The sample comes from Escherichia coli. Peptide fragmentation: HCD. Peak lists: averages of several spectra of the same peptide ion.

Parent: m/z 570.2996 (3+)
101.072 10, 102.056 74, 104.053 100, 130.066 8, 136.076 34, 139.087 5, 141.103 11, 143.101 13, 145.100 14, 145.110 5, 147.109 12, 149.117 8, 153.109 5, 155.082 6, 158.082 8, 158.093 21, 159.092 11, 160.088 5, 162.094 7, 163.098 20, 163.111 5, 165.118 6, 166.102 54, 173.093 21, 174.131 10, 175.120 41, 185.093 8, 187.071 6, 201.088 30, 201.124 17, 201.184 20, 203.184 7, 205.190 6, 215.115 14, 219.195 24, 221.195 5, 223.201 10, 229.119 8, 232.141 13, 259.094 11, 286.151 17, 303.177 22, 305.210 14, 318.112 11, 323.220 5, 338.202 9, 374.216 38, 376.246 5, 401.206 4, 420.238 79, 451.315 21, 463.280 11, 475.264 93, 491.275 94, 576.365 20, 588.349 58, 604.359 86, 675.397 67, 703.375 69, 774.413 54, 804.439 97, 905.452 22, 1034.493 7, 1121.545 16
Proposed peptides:
* [iTRAQ8plex]-DALAEMADITAAGR, very high
Monoisotopic mass: 1707.8768 Da | Share of listed intensity explained: 77% | Backbone bonds with an ion: 13 of 13 | Protein match: tRNA dimethylallyltransferase (miaA, P16384) | Location: 87-100 | Residues the ladder does not order: none
Ions assigned:
m/z 102.056: imm E
m/z 104.053: imm M
m/z 145.100: int. TA-CO
m/z 155.082: int. TA-H2O
m/z 158.093: y1-NH3
m/z 173.093: int. TA
m/z 175.120: y1
m/z 187.071: int. AD
m/z 201.088: int. AE
m/z 201.124: int. DI-CO
m/z 215.115: y2-NH3
m/z 229.119: int. DI
m/z 232.141: y2
m/z 286.151: y3-NH3
m/z 303.177: y3
m/z 305.210: cleaved tag
m/z 318.112: int. MAD
m/z 374.216: y4
m/z 401.206: int. ADIT
m/z 420.238: b1
m/z 463.280: a2
m/z 475.264: y5
m/z 491.275: b2
m/z 576.365: a3
m/z 588.349: y6
m/z 604.359: b3
m/z 675.397: b4
m/z 703.375: y7
m/z 774.413: y8
m/z 804.439: b5
m/z 905.452: y9
m/z 1034.493: y10
m/z 1121.545: b8